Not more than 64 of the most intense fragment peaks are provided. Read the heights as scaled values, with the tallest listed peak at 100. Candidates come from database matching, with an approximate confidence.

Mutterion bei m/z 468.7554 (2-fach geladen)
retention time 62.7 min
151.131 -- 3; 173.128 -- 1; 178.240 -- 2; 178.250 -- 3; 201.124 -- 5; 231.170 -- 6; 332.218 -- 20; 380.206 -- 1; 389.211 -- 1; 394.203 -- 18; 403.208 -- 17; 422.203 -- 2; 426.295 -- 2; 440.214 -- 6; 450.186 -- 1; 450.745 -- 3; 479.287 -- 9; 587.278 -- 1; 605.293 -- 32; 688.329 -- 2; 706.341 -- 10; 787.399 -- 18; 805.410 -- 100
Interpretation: SPTTAFTVL
Confidence: 0.99
Mods: none
Precursor mass error: -0.2 ppm
Share of listed intensity explained: 80%
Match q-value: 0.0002
Residues whose order the peaks leave open: S1-A5
Fragment matches:
231.170: y_2
332.218: y_3
479.287: y_4
605.293: b_6
706.341: b_7
805.410: b_8
440.214: b_5-H2O
587.278: b_6-H2O
688.329: b_7-H2O
787.399: b_8-H2O
173.128: internal-TV-CO
201.124: internal-TV

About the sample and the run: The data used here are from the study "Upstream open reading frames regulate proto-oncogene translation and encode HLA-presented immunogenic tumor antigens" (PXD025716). Source species: Homo sapiens. Conditions of this sample: material: CD34-enriched hematopoietic progenitor cells from mobilized blood; clinical group: benign (no hematological malignancy); extract: HLA class I peptides (W6/32 immunoaffinity); method: nano-LC-MS/MS, Orbitrap Fusion Lumos, CID, positive. No digest: the peptides were measured without adding a protease. The fragments were produced by CID.